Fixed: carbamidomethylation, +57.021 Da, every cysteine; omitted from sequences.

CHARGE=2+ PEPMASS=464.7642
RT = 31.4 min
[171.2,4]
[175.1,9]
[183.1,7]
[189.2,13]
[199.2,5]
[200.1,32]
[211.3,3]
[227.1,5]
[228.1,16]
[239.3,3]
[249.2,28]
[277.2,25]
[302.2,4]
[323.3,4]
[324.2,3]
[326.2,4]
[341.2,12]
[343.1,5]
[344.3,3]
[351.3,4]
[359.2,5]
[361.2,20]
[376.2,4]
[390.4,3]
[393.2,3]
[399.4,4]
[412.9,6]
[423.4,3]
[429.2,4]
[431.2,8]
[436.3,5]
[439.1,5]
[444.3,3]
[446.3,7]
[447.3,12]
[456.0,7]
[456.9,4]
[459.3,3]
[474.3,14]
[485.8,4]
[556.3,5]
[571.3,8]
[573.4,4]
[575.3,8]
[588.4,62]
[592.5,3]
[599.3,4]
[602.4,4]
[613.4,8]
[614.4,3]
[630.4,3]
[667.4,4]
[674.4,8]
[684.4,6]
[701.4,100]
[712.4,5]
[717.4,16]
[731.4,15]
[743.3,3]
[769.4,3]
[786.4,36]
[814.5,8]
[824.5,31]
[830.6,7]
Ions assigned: y6 701.4, y5 588.4, a2 200.1, y3 361.2, b2 228.1, y4 474.3, b3 341.2, y1 175.1, y7 814.5, y5-17 571.3, y6-17 684.4, b3-18 323.3
Interpretation: NLLNIADR
Certainty: 99%
Alternatives: none found
Formula: C39H69N13O13; Calculated mass: 927.5138 Da; Error: +0.1 ppm; Matched intensity: 43%; Bond coverage: 6 of 7; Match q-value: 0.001; Precursor neutral mass: 927.514 Da; Stretches of unproven order: A6-D7

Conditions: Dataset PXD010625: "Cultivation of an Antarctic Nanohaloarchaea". Protein digestion was performed with trypsin. Instrument of acquisition: Orbitrap Fusion Lumos. Low-resolution MS/MS; allow 0.5 m/z on fragment masses.